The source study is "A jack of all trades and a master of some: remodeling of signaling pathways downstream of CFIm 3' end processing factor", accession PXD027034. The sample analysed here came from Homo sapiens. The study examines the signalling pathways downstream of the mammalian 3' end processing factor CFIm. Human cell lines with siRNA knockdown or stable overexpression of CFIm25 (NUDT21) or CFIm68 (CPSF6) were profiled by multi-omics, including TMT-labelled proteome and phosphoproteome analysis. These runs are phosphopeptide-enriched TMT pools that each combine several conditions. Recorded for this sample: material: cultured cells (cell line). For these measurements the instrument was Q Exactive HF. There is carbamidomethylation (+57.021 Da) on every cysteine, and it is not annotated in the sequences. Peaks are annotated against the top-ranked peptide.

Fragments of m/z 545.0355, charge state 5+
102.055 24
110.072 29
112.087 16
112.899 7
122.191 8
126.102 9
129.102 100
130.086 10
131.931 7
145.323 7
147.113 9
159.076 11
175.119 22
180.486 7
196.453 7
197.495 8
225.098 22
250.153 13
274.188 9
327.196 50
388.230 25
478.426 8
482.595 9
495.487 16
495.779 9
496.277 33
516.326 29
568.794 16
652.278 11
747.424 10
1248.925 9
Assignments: nothing assigned
Top hit: unidentified
Observed mass: 2720.141 Da